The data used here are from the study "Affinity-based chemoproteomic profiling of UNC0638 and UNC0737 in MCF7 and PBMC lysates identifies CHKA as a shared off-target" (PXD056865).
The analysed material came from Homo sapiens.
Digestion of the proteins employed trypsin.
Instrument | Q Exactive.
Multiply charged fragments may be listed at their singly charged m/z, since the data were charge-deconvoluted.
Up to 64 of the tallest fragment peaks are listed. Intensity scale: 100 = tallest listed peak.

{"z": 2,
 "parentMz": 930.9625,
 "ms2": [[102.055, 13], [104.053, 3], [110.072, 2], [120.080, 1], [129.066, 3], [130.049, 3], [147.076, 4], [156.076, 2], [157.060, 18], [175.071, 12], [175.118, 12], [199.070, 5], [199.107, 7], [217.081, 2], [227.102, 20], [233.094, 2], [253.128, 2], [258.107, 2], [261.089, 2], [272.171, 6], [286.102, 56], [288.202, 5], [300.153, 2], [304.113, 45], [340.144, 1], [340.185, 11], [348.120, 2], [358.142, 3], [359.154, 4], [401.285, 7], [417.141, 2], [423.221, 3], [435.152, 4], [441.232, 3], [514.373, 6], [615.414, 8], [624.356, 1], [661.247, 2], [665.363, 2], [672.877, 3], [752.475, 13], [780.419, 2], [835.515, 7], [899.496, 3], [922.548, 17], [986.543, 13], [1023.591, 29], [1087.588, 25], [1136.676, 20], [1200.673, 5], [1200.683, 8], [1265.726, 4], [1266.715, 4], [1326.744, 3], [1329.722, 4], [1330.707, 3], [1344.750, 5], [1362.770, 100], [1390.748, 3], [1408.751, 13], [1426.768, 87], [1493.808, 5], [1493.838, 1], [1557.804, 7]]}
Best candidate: SSEMPELTSM[+15.9949]HTLLLR (99%)
PTMs: oxidation on M10 | Formula: C78H133N21O27S2 | Calculated monoisotopic mass: 1859.9121 Da | Backbone bonds with an ion: 13 of 15 | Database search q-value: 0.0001 | Source protein: Myeloperoxidase (MPO, P05164) | Species: Homo sapiens | Order taken from the database: S9-M10
Peak assignments:
102.055,imm(E)
104.053,imm(M)
110.072,imm(H)
147.076,a2
157.060,b2-H2O
175.071,b2
175.118,y1
199.070,SE-H2O internal
199.107,PE-CO internal
217.081,SE internal
227.102,PE internal
233.094,EM-CO internal
261.089,EM internal
286.102,b3-H2O
288.202,y2
304.113,b3
340.185,PEL internal
348.120,SEM internal
358.142,EMP internal
401.285,y3
417.141,b4-H2O
435.152,b4
441.232,PELT internal
514.373,y4
615.414,y5
661.247,b6
665.363,y11²⁺
752.475,y6
835.515,y7-CH4SO
922.548,y8-CH4SO
986.543,y8
1023.591,y9-CH4SO
1087.588,y9
1136.676,y10-CH4SO
1200.673,y10
1329.722,y11
1362.770,y12-CH4SO
1408.751,y12-H2O
1426.768,y12
1493.808,y13-CH4SO
1557.804,y13